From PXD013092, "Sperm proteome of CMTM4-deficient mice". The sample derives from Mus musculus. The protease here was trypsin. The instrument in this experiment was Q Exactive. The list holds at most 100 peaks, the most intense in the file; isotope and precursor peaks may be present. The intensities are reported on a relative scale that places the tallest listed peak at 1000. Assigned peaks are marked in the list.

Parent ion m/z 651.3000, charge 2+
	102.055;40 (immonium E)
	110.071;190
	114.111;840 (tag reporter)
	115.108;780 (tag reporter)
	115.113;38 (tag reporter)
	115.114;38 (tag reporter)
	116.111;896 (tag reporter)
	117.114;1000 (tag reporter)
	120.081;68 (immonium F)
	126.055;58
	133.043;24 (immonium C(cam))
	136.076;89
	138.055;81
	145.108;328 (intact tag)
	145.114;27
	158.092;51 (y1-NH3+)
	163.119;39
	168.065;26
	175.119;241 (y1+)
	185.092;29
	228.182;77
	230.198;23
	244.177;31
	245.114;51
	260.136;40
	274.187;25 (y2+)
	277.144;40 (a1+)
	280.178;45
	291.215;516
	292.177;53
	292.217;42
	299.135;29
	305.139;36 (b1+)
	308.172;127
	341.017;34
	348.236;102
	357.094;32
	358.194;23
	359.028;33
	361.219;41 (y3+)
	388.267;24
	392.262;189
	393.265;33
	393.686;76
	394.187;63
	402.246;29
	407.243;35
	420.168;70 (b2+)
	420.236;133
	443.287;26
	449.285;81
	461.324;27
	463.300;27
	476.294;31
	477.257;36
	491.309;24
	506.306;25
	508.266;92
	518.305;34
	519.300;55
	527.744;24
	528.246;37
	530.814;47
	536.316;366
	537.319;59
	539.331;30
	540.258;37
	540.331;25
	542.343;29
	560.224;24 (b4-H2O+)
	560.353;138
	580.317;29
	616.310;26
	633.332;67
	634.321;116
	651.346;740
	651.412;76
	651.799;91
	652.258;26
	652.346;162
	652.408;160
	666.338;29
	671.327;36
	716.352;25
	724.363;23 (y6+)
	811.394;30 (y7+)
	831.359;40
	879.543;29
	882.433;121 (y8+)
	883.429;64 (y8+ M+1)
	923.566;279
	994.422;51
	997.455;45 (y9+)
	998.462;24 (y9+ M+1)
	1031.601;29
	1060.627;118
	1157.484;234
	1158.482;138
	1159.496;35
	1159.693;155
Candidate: [iTRAQ4plex]-C[Carbamidomethyl]DASSFESVR - fairly high
Modifications: an iTRAQ 4-plex tag on the N-terminus and carbamidomethylation on C1; Formula: C50[13C]3H84N15[15N]O20S; Calculated monoisotopic mass: 1300.5840 Da; Precursor mass error: +1.1 ppm; Matched intensity: 44%; Bonds covered: 7 of 9; Protein: RING finger and SPRY domain-containing protein 1 (Rspry1, Q8BVR6); Protein's organism: Mus musculus; Residues the ladder does not order: S5-E7